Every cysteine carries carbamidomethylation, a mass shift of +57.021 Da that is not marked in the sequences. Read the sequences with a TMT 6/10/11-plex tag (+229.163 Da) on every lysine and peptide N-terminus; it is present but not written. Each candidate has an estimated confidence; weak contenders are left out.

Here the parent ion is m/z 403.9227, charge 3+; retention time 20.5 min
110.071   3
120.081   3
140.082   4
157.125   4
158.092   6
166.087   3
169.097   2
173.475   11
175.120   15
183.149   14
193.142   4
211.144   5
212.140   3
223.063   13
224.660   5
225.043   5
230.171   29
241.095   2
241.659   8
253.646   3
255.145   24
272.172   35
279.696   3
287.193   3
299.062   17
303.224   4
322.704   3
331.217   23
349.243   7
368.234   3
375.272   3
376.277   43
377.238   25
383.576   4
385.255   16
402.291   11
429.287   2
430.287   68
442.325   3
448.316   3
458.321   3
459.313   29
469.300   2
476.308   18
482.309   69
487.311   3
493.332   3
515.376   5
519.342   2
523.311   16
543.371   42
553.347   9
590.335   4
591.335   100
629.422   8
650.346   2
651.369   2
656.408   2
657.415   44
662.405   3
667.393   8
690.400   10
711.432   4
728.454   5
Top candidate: TVLNAPLPR 0.99
Elemental formula: C52[13C]4H97N14[15N]O14
Theoretical neutral mass: 1208.7444 Da
Mass error: +1.5 ppm
Explained intensity: 55%
Bonds covered: 8 of 8
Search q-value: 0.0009
From protein: BAR domain-containing protein (CHLRE_09g392500v5, A8IZS7)
Taxon: Chlamydomonas reinhardtii
Precursor neutral mass: 1208.746 Da
Stretches of unproven order: none
Peak labels:
158.092: y1-NH3
169.097: internal-AP
175.120: y1
183.149: internal-PL-CO
211.144: internal-PL
230.171: whole tag
241.659: y4++
255.145: y2-NH3
272.172: y2
303.224: a1
331.217: b1
368.234: y3-NH3
385.255: y3
402.291: a2
430.287: b2
482.309: y4
515.376: a3
543.371: b3
553.347: y5
629.422: a4
657.415: b4
667.393: y6
711.432: b5-NH3
728.454: b5

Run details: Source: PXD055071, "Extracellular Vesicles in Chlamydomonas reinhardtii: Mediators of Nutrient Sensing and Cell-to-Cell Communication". Derived from Chlamydomonas reinhardtii. Experimental condition: material: extracellular vesicles from culture medium. Digestion: trypsin. MS instrument: Orbitrap Fusion | fragmentation: HCD.